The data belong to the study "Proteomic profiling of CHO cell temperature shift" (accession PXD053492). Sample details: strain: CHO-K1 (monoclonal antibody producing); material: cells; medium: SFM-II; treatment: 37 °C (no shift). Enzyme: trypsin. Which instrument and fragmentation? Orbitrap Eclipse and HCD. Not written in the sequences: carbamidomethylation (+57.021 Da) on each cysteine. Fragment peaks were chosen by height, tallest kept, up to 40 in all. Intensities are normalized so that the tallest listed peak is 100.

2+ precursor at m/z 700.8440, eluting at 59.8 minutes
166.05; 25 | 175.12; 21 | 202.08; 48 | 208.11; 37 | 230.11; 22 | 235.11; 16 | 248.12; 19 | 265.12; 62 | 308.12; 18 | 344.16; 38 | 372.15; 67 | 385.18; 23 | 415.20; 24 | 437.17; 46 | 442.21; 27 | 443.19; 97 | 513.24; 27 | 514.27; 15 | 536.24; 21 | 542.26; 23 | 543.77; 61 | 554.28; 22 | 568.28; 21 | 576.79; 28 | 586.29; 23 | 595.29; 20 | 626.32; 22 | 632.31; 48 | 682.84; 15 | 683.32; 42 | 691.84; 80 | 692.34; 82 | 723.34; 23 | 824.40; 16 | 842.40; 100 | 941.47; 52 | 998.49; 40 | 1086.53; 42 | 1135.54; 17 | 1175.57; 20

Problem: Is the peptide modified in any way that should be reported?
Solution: Nope.

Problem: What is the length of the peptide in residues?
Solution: 13 residues long.

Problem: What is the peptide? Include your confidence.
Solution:
1. QPYAVSELAGHQT [0.99]

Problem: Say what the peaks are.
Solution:
mz,ion
208.11,b2-H2O
230.11,y2-H2O
235.11,int YA
248.12,y2
372.15,b3-NH3
385.18,y3
442.21,y4
443.19,b4-NH3
513.24,y5
542.26,b5-NH3
568.28,b11-H2O(2+)
626.32,y6
632.31,b12-H2O(2+)
691.84,precursor-H2O(2+)
692.34,precursor-NH3(2+)
824.40,y8-H2O
842.40,y8
941.47,y9
998.49,b10-H2O
1135.54,b11-H2O
1175.57,y11

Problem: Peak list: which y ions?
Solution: y2, y3, y4, y5, y6, y8, y9 and y11.

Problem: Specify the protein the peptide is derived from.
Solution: Large ribosomal subunit protein uL4 (Rpl4, A0A9J7FZF7), residues 50 to 62 (not unique: other genes encoding it, 3).

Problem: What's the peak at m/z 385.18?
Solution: At m/z 385.18: y3, corresponding to the last 3 residues (HQT), charge 1+.

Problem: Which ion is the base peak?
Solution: Identity of m/z 842.40: y8 - the last 8 residues (SELAGHQT), charge 1+.